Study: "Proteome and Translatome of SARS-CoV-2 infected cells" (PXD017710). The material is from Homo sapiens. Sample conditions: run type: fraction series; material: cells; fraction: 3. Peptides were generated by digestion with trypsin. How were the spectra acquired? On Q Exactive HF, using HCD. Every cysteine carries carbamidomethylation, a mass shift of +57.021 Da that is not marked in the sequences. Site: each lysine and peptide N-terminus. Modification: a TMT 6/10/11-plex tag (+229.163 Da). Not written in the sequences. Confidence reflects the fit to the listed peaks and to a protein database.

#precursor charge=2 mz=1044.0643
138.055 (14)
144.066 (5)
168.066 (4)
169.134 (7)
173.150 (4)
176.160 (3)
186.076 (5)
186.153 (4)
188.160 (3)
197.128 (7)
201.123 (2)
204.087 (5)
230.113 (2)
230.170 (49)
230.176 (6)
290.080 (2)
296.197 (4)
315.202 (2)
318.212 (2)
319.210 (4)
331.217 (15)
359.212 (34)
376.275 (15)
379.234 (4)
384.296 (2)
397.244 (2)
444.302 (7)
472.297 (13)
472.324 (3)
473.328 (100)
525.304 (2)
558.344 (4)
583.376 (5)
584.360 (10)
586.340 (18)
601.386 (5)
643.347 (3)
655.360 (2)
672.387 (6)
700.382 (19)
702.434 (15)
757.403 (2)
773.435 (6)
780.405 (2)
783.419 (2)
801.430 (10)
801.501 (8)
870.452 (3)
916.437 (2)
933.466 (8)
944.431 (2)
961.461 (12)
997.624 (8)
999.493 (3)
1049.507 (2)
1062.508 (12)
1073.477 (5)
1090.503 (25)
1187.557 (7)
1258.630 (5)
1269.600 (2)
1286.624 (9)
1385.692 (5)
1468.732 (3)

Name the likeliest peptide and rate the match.
  ELNNTCEPVVTQPK, probability 0.99

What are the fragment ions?
169.134 -> internal PV-CO, 197.128 -> internal PV, 201.123 -> internal VT, 230.113 -> internal TQ, 230.170 -> intact tag, 290.080 -> internal CE, 296.197 -> internal PVV, 331.217 -> a(1), 359.212 -> b(1), 376.275 -> y(1), 397.244 -> internal PVVT, 444.302 -> a(2), 472.297 -> b(2), 473.328 -> y(2), 525.304 -> internal PVVTQ, 558.344 -> a(3), 583.376 -> y(3)-H2O, 584.360 -> y(3)-NH3, 586.340 -> b(3), 601.386 -> y(3), 672.387 -> a(4), 700.382 -> b(4), 702.434 -> y(4), 773.435 -> a(5), 783.419 -> b(5)-H2O, 801.430 -> b(5), 801.501 -> y(5), 933.466 -> a(6), 944.431 -> b(6)-NH3, 961.461 -> b(6), 997.624 -> y(7), 1062.508 -> a(7), 1073.477 -> b(7)-NH3, 1090.503 -> b(7), 1187.557 -> b(8), 1258.630 -> a(9), 1269.600 -> b(9)-NH3, 1286.624 -> b(9), 1385.692 -> b(10), 1468.732 -> b(11)-H2O

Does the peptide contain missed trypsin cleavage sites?
Zero missed sites.

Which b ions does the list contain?
b1, b2, b3, b4, b5, b6, b7, b8, b9 and b10.

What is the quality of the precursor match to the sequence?
Expected m/z 1044.0640; deviation +0.3 ppm.